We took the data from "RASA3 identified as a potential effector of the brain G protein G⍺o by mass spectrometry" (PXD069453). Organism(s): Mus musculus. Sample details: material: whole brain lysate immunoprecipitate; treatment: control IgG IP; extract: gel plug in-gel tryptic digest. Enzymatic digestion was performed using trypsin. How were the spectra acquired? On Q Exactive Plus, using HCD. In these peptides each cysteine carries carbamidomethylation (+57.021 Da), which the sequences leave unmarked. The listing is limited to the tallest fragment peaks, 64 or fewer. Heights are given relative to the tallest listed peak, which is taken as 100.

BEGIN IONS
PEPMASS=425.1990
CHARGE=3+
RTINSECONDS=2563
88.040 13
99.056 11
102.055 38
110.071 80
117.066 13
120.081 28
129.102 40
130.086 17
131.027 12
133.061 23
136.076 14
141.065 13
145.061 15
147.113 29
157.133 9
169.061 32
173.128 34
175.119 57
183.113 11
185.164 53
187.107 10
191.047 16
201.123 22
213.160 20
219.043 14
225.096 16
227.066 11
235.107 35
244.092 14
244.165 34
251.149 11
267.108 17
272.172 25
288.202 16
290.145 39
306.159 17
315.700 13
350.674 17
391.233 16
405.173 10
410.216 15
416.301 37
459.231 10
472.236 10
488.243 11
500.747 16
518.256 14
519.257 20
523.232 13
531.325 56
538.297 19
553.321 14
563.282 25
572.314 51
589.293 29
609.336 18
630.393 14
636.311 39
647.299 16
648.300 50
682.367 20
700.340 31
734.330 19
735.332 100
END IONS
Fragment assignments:
* 88.040 = imm(D)
* 102.055 = a1
* 110.071 = imm(H)
* 120.081 = imm(F)
* 129.102 = y1-H2O
* 130.086 = y1-NH3
* 147.113 = y1
* 169.061 = b2-H2O
* 244.165 = y2
* 350.674 = y6++
* 391.233 = y3
* 472.236 = y9++
* 500.747 = y10++
* 563.282 = y5
* 700.340 = y6
Best candidate: EGSGGSVHGDFPK (prob. 99%)
Theoretical neutral mass: 1272.5735 Da; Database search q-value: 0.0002